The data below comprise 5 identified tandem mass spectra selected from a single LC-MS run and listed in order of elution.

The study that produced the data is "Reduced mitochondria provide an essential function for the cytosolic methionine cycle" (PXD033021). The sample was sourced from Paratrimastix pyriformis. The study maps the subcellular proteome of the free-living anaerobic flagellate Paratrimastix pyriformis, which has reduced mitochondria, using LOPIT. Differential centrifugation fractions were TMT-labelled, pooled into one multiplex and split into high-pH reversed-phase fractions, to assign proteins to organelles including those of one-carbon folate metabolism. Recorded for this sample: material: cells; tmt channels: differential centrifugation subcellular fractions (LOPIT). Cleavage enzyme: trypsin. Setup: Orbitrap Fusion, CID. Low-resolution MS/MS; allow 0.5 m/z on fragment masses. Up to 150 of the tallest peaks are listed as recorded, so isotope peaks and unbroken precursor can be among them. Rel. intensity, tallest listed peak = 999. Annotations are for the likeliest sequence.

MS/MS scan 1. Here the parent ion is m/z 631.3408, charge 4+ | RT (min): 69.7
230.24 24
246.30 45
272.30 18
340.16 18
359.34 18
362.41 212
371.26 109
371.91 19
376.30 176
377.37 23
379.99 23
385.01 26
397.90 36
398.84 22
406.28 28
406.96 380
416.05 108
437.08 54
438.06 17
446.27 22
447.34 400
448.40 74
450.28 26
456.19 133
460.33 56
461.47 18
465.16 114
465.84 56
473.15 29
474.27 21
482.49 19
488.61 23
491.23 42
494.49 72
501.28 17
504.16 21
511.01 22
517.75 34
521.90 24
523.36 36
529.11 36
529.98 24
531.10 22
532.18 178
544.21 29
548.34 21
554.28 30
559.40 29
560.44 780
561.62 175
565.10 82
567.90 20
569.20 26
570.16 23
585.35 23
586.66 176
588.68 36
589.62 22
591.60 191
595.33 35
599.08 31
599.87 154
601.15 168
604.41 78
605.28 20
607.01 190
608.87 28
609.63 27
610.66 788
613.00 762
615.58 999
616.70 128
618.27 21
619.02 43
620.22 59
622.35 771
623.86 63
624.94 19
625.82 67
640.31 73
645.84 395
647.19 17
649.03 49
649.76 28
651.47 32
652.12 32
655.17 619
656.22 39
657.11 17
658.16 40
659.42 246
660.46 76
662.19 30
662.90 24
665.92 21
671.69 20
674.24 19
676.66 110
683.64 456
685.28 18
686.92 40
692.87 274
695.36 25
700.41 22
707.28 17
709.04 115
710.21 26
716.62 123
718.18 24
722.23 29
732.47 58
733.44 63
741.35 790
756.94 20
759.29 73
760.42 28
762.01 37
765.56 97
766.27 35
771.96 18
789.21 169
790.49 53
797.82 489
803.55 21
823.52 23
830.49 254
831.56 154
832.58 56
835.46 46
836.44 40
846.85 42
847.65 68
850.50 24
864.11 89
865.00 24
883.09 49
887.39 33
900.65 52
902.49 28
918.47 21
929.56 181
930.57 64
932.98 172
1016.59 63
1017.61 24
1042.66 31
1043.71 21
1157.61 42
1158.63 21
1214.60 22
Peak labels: 376.30 y1 | 447.34 y2 | 560.44 y3 | 659.42 y4 | 683.64 y11²⁺ | 456.19 y11³⁺ | 797.82 y13²⁺ | 532.18 y13³⁺ | 565.10 y14³⁺ | 460.33 b2 | 830.49 b6 | 929.56 b7 | 1042.66 b8 | 1157.61 b9 | 1214.60 b10 | 676.66 b11²⁺ | 864.11 b15²⁺ | 692.87 b18³⁺ | 622.35 y16³⁺ or b16³⁺ | 655.17 y10²⁺ or b17³⁺ | 741.35 y12²⁺ or b5-H2O | 377.37 y1 isotope | 448.40 y2 isotope | 461.47 b2 isotope | 561.62 y3 isotope | 660.46 y4 isotope | 831.56 b6 isotope | 930.57 b7 isotope | 1043.71 b8 isotope | 1158.63 b9 isotope
Call: [TMT6plex]-ETPTTAVIDGHNGM[Oxidation]GHVIAK[TMT6plex]
Conf.: 99%
Calculated monoisotopic mass: 2521.3365 Da
Cleavages seen: 12 of 19
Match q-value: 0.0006
From protein: Lactate dehydrogenase (PAPYR_7734, A0ABQ8UGB2)
Position in protein: 164-183
Observed mass: 2521.334 Da

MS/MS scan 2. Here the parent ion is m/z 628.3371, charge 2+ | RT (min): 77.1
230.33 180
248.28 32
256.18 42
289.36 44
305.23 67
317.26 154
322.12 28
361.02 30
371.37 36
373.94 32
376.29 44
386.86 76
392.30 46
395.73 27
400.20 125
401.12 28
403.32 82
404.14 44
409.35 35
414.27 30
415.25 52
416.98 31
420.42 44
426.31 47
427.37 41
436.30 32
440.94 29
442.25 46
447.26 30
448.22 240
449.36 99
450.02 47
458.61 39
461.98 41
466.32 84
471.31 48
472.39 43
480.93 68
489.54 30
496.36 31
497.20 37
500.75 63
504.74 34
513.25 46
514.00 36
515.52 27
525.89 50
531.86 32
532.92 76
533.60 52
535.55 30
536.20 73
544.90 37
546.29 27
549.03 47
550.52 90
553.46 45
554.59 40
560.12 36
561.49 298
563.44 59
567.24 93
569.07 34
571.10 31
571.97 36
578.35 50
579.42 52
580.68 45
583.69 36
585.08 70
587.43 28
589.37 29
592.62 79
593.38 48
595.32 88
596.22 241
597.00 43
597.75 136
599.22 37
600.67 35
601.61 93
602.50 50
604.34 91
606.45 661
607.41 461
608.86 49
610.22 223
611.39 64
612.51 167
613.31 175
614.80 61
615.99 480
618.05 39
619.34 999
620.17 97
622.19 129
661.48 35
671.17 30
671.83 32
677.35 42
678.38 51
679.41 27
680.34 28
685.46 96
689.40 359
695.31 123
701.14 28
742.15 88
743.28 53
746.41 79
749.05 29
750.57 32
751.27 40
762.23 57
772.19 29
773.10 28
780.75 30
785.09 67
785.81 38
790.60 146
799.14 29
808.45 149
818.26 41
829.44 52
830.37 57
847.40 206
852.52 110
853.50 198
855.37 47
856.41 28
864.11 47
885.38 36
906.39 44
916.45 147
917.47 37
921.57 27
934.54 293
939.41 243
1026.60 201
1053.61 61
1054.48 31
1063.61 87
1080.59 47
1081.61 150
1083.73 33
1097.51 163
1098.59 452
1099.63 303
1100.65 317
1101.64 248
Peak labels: 322.12 y2 | 466.32 y4 | 567.24 y5 | 695.31 y6 | 808.45 y7 | 939.41 y8 | 317.26 b1 | 448.22 b2 | 561.49 b3 | 689.40 b4 | 790.60 b5 | 847.40 b6 | 934.54 b7 | 1081.61 b8 | 305.23 y2-NH3 | 677.35 y6-H2O | 678.38 y6-NH3 | 829.44 b6-H2O | 916.45 b7-H2O | 1063.61 b8-H2O | 619.34 prec-H2O²⁺ | 449.36 b2 isotope | 679.41 y6-NH3 isotope
Call: [TMT6plex]-SMLQTGSFR
Conf.: 99%
Calculated monoisotopic mass: 1254.6593 Da
Cleavages seen: 8 of 8
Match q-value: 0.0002
From protein: Elongin-C (PAPYR_4188, A0ABQ8UKQ6)
Position in protein: 42-50
Observed mass: 1254.660 Da

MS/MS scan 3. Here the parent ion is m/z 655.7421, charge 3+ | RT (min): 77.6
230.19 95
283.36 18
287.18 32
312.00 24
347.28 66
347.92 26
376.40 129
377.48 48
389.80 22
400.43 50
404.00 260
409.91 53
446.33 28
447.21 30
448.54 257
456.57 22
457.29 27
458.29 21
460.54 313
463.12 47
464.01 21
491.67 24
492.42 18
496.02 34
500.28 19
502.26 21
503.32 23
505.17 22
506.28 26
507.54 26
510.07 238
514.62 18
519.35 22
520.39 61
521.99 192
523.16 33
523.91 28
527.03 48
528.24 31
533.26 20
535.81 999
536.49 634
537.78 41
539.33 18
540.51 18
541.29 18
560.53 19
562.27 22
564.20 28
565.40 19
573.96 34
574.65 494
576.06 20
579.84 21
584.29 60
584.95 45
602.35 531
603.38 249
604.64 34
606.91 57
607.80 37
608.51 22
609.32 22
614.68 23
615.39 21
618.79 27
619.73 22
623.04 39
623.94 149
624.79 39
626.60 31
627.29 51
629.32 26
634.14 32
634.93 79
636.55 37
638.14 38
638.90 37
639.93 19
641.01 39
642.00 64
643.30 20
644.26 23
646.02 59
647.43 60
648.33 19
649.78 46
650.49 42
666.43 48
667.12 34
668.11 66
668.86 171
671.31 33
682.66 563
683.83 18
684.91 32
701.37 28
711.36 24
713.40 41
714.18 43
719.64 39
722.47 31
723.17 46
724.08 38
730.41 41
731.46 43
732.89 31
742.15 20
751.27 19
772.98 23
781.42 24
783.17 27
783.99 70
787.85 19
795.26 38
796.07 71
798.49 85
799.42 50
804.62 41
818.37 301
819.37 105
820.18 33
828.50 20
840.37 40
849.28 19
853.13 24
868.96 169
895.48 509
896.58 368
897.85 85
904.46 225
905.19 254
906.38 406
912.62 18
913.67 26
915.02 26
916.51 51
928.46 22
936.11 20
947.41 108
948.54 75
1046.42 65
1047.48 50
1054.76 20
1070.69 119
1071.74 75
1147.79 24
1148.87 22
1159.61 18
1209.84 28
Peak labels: 376.40 y1 | 602.35 y3 | 701.37 y4 | 798.49 y5 | 895.48 y6 | 448.54 y6²⁺ | 287.18 b1 | 457.29 b3 | 713.40 b6 | 1070.69 b7 | 535.81 b7²⁺ | 682.66 b10²⁺ | 623.94 b9-H2O²⁺ | 603.38 y3 isotope | 799.42 y5 isotope | 896.58 y6 isotope | 1071.74 b7 isotope
Call: [TMT6plex]-GLGANAK[TMT6plex]PPVPEK[TMT6plex]
Conf.: 99%
Calculated monoisotopic mass: 1964.2027 Da
Cleavages seen: 8 of 12
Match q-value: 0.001
From protein: Hydrocephalus-inducing protein (PAPYR_1598, A0ABQ8UWF2)
Position in protein: 961-973
Observed mass: 1964.204 Da

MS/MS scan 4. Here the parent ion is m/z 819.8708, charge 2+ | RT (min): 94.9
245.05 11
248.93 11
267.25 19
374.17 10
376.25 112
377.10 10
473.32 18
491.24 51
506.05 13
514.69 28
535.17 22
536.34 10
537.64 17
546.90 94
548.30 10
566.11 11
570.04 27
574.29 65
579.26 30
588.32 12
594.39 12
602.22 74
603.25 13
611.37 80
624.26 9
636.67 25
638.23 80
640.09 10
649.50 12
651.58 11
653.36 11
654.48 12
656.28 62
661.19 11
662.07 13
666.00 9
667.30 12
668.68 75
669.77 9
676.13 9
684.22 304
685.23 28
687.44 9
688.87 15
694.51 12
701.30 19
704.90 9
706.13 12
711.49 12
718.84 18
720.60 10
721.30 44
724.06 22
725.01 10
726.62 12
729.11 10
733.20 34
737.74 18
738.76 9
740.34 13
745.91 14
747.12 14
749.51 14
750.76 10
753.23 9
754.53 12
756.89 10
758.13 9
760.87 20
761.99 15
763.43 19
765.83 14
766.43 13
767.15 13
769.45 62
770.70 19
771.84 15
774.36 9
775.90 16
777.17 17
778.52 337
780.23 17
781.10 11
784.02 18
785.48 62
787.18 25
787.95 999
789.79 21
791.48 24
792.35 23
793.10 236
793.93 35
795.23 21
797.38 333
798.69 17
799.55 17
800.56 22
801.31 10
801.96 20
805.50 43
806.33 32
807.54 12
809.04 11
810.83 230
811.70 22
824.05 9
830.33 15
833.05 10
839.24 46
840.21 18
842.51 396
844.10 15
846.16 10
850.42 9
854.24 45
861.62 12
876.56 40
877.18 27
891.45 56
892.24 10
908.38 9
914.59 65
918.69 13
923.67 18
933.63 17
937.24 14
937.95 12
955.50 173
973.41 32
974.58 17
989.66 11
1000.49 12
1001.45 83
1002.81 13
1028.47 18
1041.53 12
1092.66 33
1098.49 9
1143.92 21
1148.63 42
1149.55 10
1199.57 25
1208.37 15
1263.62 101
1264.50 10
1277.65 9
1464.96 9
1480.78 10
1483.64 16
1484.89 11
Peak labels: 376.25 y1 | 491.24 y2 | 638.23 y3 | 785.48 y4 | 842.51 y5 | 955.50 y6 | 1092.66 y7 | 611.37 y8²⁺ | 684.22 b5 | 797.38 b6 | 854.24 b7 | 1001.45 b8 | 1263.62 b10 | 656.28 a5 | 973.41 a8 | 546.90 y7²⁺ or b4 | 810.83 prec-H2O²⁺ | 377.10 y1 isotope | 685.23 b5 isotope | 1264.50 b10 isotope
Call: [Acetyl]-MEDEHLGFM[Oxidation]DK[TMT6plex]
Conf.: 99%
Calculated monoisotopic mass: 1637.7268 Da
Cleavages seen: 8 of 10
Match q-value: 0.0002
From protein: BAR domain (PAPYR_4423, A0ABQ8UKC2)
Position in protein: 1-11
Observed mass: 1637.727 Da

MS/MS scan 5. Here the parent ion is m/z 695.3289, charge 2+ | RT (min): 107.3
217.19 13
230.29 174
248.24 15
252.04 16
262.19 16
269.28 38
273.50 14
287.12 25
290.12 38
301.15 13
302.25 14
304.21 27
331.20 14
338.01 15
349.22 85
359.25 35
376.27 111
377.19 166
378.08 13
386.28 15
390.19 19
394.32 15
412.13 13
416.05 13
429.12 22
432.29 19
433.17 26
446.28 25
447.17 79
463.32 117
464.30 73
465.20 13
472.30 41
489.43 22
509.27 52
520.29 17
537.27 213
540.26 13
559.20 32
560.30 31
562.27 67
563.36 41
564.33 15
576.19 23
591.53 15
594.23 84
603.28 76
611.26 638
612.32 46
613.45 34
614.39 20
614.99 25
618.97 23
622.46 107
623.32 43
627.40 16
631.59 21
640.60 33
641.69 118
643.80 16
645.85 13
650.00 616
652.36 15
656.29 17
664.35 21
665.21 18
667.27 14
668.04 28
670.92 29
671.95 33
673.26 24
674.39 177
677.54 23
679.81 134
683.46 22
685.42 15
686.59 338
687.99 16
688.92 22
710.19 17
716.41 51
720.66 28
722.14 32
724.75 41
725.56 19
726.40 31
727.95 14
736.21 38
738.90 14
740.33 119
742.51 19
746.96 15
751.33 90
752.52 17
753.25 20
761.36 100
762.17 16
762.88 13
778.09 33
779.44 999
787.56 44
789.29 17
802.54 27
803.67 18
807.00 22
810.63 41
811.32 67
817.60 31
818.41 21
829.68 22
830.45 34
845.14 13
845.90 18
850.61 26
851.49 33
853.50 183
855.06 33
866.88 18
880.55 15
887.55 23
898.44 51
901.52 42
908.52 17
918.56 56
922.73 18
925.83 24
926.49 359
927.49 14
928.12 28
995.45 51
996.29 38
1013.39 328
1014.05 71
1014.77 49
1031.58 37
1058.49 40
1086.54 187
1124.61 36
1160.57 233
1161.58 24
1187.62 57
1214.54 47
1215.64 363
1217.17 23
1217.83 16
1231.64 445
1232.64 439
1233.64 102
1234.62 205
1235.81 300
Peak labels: 304.21 y2 | 611.26 y4 | 740.33 y5 | 853.50 y6 | 1013.39 y7 | 377.19 b1 | 537.27 b2 | 779.44 b4 | 926.49 b5 | 1086.54 b6 | 1215.64 b7 | 287.12 y2-NH3 | 446.28 y3-H2O | 447.17 y3-NH3 | 594.23 y4-NH3 | 995.45 y7-H2O | 761.36 b4-H2O | 349.22 a1 | 509.27 a2 | 622.46 a3 | 1058.49 a6 | 686.59 prec-H2O²⁺ | 378.08 b1 isotope | 612.32 y4 isotope | 762.17 b4-H2O isotope | 927.49 b5 isotope | 996.29 y7-H2O isotope
Call: [TMT6plex]-FC[Carbamidomethyl]LEFC[Carbamidomethyl]ER
Conf.: 99%
Calculated monoisotopic mass: 1388.6420 Da
Cleavages seen: 7 of 7
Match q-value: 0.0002
From protein: Phytoene desaturase (PAPYR_2440, A0ABQ8UQD9)
Position in protein: 461-468
Observed mass: 1388.643 Da